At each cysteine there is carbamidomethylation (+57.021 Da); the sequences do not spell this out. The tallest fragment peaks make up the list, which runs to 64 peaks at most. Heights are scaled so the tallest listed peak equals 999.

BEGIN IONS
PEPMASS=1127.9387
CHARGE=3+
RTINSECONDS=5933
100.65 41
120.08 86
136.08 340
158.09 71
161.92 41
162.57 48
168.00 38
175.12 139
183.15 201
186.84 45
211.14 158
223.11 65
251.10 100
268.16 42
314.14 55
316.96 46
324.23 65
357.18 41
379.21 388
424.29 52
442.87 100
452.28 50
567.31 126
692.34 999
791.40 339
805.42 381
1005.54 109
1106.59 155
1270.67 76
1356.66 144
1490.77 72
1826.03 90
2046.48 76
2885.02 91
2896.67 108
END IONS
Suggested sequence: GIAPLIQDLLEAPIGTYM[Oxidation]LSYTSILPTDFGR, very likely, 90%
PTMs: oxidation on M18 | Theoretical neutral mass: 3380.7578 Da | Intensity explained: 73% | Bonds covered: 7 of 30 | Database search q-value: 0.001 | Source protein: Tetratricopeptide repeat protein (FUT82_11740, A0A0B7H223)
Interpreted peaks: 120.08 = Imm-F, 136.08 = Imm-Y, 158.09 = y1-17, 175.12 = y1, 183.15 = int(PL-28), 211.14 = int(PL), 223.11 = int(SY-28), 251.10 = int(SY), 268.16 = int(PIG), 314.14 = int(PTD), 324.23 = int(PLI), 357.18 = int(IQD), 379.21 = y3, 424.29 = a5, 452.28 = b5, 567.31 = int(PLIQD), 692.34 = y6, 805.42 = y7, 1005.54 = y9, 1106.59 = y10

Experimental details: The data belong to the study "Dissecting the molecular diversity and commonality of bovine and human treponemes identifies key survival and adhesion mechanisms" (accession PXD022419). Sample conditions: material: cell pellet. Peptides were generated by digestion with trypsin. For these measurements the instrument was Q Exactive.